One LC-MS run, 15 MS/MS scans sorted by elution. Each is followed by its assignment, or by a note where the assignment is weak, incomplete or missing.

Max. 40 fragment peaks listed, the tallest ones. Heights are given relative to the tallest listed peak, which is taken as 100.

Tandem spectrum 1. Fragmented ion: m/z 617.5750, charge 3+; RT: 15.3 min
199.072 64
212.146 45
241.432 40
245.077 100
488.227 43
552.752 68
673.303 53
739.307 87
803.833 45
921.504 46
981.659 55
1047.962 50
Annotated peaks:
488.23 → y7++
552.75 → y8++ +E
739.31 → y11++ +DEE
803.83 → y12++ +E
245.08 → b2 +ED
Match: EDEDEEEEEEREQR (fairly high, 90%)
PTMs: none
Mass error: -2.9 ppm
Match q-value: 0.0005

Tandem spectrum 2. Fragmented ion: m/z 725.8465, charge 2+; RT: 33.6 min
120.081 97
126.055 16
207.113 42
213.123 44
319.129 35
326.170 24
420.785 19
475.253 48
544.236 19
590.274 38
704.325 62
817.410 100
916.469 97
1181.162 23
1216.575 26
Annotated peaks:
475.25 → y5
590.27 → y6 +D
704.33 → y7 +N
817.41 → y8 +I
916.47 → y9 +V
1216.58 → y12 +GNE
207.11 → a2
120.08 → immonium F
Match: FSGNEVINDGPSSK (fairly high, 90%)
PTMs: none
Mass error: +3.3 ppm
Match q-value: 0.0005

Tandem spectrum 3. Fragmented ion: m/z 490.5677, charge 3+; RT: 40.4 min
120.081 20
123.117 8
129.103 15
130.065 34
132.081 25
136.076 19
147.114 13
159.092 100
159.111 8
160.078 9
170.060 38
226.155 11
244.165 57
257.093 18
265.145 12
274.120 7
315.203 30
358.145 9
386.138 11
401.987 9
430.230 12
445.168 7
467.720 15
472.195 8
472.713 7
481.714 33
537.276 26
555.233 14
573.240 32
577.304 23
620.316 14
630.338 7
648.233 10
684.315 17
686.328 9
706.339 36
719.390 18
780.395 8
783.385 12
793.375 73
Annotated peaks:
537.28 → y5
684.32 → y6 +M[+15.9949]
783.39 → y7 +V
358.15 → b3 +HGY
472.20 → b4 +N
573.24 → b5 +T
686.33 → b6 +I
620.32 → y6-CH4SO
555.23 → b5-H2O
120.08 → immonium F
136.08 → immonium Y
Match: HGYNTIVM[+15.9949]GASFR picked at isotope +1 (fairly high, 90%)
PTMs: oxidation on M8
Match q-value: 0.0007

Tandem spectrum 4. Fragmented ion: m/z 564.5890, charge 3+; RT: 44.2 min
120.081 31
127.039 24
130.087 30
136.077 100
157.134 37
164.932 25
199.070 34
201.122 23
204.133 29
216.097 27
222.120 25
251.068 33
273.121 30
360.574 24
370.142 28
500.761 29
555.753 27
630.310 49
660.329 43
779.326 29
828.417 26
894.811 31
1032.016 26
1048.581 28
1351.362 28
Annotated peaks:
204.13 → y2 +GK
500.76 → y9++
630.31 → y12++ +TSA
216.10 → b2 +TN
273.12 → b3 +G
130.09 → y1-NH3
199.07 → b2-NH3
120.08 → immonium F
Match: TNGC[+57.0215]TSAGPHFNPFGK (fairly high, 85%); alternatively something else (very low, 15%)
PTMs: carbamidomethylation on C4
Mass error: -4.1 ppm
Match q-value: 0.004

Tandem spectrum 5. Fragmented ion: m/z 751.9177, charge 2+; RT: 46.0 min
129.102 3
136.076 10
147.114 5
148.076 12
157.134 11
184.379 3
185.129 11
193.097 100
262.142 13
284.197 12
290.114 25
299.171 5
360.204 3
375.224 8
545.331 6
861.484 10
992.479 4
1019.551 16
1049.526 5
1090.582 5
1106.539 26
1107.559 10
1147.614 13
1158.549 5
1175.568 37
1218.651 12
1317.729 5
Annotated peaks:
861.48 → y9
1019.55 → y11 +GT
1090.58 → y12 +A
1147.61 → y13 +G
1218.65 → y14 +A
1317.73 → y15 +V
185.13 → b2 +AI
284.20 → b3 +V
157.13 → a2
299.17 → int VAGA
Match: AIVAGAGTGGTITGLSR picked at isotope +1 (fairly high, 90%)
PTMs: none
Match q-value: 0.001

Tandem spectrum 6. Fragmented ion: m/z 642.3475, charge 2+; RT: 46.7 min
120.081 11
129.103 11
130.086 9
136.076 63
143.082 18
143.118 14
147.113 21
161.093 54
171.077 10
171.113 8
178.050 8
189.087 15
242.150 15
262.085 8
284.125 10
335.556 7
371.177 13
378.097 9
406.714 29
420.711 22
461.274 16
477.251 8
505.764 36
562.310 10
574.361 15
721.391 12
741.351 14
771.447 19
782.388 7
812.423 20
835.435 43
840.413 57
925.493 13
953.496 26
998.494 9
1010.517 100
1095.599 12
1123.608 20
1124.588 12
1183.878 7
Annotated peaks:
161.09 → y2 +AA
741.35 → b8
371.18 → b8++
840.41 → b9 +V
420.71 → b9++
953.50 → b10 +I
477.25 → b10++
1010.52 → b11 +G
505.76 → b11++
1123.61 → b12 +I
562.31 → b12++
143.08 → y2-H2O
812.42 → a9
143.12 → int IG-CO
171.11 → int IG
242.15 → int GIA
Match: AGARPAC[+57.0215]GVIGIAA (medium, 80%); alternatively something else (very low, 20%)

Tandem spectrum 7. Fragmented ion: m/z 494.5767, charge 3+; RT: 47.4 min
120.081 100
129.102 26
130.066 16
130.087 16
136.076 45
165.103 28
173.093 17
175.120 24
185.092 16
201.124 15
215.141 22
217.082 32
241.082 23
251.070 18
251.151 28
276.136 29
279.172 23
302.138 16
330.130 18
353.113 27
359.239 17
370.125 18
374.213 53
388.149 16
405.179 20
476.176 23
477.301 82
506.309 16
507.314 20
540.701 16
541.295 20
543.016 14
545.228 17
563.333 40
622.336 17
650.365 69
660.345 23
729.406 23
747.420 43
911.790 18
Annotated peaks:
175.12 → y1 +R
359.24 → y3 +IA
506.31 → y4 +F
563.33 → y5 +G
650.37 → y6 +S
747.42 → y7 +P
374.21 → y7++
276.14 → b2 +FQ
405.18 → b3 +E
729.41 → y7-H2O
388.15 → b3-NH3
185.09 → int PS
330.13 → int EEA
120.08 → immonium F
507.31 → y4 isotope
Match: FQEEEAPSGFIAR picked at isotope +1 (high, 99%)
PTMs: none
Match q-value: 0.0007

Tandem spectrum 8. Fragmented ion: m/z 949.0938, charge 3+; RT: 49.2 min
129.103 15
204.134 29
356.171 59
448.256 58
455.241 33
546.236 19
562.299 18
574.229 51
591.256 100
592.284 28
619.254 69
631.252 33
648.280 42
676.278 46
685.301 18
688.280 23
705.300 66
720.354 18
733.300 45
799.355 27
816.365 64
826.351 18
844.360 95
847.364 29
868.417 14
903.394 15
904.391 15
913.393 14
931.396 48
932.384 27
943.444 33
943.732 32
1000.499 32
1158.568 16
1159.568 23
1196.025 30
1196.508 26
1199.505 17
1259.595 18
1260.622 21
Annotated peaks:
204.13 → y2 +GK
448.26 → y4 +PF
562.30 → y5 +N
1000.50 → y9
1158.57 → y11 +SA
1196.03 → y22++
356.17 → b3 +AFH
455.24 → b4 +V
720.35 → b6 +HQ
685.30 → b12++
844.36 → b15++ +GC[+57.0215]T
1199.51 → b22++
129.10 → y1-H2O
705.30 → b13-NH3++
Match: AFHVHQFGDNTN[+0.9840]GC[+57.0215]TSAGPHFNPFGK (low, 50%); alternatively AFHVHQFGDN[+0.9840]TNGC[+57.0215]TSAGPHFNPFGK (very low, 10%); alternatively something else (low, 40%)

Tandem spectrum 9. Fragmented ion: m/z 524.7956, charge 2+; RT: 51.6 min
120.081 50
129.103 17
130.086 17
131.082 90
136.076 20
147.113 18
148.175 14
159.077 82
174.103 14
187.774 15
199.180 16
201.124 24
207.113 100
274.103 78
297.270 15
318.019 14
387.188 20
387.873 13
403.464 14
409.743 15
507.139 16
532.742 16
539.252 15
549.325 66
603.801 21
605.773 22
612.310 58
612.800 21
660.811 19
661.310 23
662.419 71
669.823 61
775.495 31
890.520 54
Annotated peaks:
147.11 → y1 +K
549.33 → y5
775.50 → y7 +LI
890.52 → y8 +D
159.08 → b2 +SA
274.10 → b3 +D
387.19 → b4 +L
129.10 → y1-H2O
130.09 → y1-NH3
131.08 → a2
201.12 → int IS
Match: SADLISTITK (high, 99%)
PTMs: none
Mass error: -4.3 ppm
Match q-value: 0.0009

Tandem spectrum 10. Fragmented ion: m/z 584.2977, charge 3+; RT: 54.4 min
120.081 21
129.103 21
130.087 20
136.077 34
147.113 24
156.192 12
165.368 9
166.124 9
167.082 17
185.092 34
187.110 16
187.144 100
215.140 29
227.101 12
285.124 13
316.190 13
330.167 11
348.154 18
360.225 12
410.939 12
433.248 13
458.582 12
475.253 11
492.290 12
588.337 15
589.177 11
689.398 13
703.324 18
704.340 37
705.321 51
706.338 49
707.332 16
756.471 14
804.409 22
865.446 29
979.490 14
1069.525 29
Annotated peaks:
147.11 → y1 +K
360.23 → y3 +NV
475.25 → y4 +D
588.34 → y5 +I
804.41 → y7 +DT
215.14 → b2 +TI
316.19 → b3 +T
129.10 → y1-H2O
130.09 → y1-NH3
187.14 → a2
330.17 → int TLD
Match: TITLDVESSDTIDNVK picked at isotope +1 (fairly high, 90%)
PTMs: none
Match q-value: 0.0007

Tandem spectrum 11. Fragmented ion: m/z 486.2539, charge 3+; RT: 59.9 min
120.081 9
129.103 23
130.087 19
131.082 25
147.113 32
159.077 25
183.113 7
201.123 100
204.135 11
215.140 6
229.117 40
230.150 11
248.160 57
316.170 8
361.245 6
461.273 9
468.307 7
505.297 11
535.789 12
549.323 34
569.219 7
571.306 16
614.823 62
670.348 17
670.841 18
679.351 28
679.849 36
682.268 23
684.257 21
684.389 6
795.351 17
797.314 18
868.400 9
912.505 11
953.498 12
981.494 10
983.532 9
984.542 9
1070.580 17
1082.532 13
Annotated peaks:
147.11 → y1 +K
248.16 → y2 +T
361.25 → y3 +I
549.32 → y5 +ST
912.51 → y8 +D[+21.9819]LI
983.53 → y9 +A
1070.58 → y10 +S
535.79 → y10++
571.31 → y11++ +A
614.82 → y12++ +S
679.35 → y13++ +E
229.12 → b2 +VE
682.27 → b7
795.35 → b8 +L
129.10 → y1-H2O
130.09 → y1-NH3
230.15 → y2-H2O
670.35 → y13-H2O++
670.84 → y13-NH3++
201.12 → a2
131.08 → int SA-CO
159.08 → int SA
215.14 → int TI
679.85 → y13++ isotope
984.54 → y9 isotope
Match: VESASADLISTITK and a sodium ion in place of a proton (+21.982 Da), position not fixed by the fragments (fairly high, 90%)

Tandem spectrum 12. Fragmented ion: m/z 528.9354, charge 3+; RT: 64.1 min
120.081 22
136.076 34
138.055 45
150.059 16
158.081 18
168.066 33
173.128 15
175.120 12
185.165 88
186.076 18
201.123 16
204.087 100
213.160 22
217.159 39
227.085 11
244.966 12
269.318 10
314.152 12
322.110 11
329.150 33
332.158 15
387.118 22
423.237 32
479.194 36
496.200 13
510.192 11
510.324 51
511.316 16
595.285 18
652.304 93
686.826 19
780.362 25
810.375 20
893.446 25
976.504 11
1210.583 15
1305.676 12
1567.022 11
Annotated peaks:
175.12 → y1 +R
423.24 → y3 +FT
595.29 → y5 +GD
652.30 → y6 +G
780.36 → y7 +Q
893.45 → y8 +L
213.16 → b2 +VI
1210.58 → y11-CH4SO
185.17 → a2
479.19 → int PSFM[+15.9949]
120.08 → immonium F
Match: VIPSFM[+15.9949]LQGGDFTR picked at isotope +1 (high, 98%)
PTMs: oxidation on M6
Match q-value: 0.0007

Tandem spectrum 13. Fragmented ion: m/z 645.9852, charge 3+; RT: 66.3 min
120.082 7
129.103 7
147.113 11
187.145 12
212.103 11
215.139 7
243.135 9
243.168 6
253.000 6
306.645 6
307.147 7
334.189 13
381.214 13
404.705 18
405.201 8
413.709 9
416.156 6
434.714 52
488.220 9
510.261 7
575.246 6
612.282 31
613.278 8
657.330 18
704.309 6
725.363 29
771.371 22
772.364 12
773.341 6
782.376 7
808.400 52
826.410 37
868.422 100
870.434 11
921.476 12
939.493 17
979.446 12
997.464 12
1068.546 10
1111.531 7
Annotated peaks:
147.11 → y1 +K
381.21 → y3 +SF
510.26 → y4 +E
657.33 → y5 +F
771.37 → y6 +N
868.42 → y7 +P
434.71 → y7++
997.46 → y8 +E
870.43 → y14++
334.19 → b3 +PVH
612.28 → b5 +YD
306.65 → b5++
725.36 → b6 +L
826.41 → b7 +T
413.71 → b7++
939.49 → b8 +L
1068.55 → b9 +E
129.10 → y1-H2O
979.45 → y8-H2O
808.40 → b7-H2O
404.71 → b7-H2O++
921.48 → b8-H2O
187.15 → int LT-CO
212.10 → int PN
215.14 → int LT
243.14 → int LE
416.16 → int HYD
488.22 → int EPNF
575.25 → int PNFES
120.08 → immonium F
Match: PVHYDLTLEPNFESFK (high, 99%)
PTMs: none
Mass error: -4.0 ppm
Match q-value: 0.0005

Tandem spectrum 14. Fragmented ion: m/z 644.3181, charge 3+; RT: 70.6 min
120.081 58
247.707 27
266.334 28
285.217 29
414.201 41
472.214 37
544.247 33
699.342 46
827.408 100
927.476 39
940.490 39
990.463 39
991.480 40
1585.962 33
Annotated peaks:
544.25 → y4
990.46 → y8
472.21 → b4
699.34 → b6 +IN
827.41 → b7 +Q
414.20 → b7++
940.49 → b8 +I
120.08 → immonium F
Match: RADEINQIFDAISYM[+15.9949]K picked at isotope +1 (fairly high, 90%)
PTMs: oxidation on M15
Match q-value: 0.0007

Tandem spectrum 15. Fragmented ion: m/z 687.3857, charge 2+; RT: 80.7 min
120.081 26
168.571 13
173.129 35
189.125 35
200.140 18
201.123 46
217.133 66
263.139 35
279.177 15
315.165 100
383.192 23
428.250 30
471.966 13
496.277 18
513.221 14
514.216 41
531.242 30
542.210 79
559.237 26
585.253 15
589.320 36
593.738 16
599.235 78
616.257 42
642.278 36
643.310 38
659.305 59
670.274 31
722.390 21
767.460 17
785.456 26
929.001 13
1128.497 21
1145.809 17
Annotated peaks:
189.13 → y2 +IG
589.32 → y6
201.12 → b2 +SI
315.17 → b3 +N
428.25 → b4 +L
785.46 → b7 +PLF
173.13 → a2
120.08 → immonium F
Match: SINLPLFPTTTIG (fairly high, 85%); alternatively something else (very low, 15%)
PTMs: none
Mass error: -2.5 ppm
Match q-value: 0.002

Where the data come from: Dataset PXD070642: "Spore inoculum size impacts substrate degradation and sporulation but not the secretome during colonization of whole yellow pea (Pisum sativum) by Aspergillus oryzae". Species in the dataset: Lathyrus oleraceus and Aspergillus oryzae RIB40. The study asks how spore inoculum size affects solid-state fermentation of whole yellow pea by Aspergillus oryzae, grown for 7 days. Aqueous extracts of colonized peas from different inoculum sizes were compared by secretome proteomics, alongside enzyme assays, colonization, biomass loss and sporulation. Sample conditions: material: aqueous extract of colonized pea; time: 7 days; medium: whole yellow pea (solid-state fermentation). Proteins were digested with trypsin. Spectrometer: Orbitrap Exploris 480.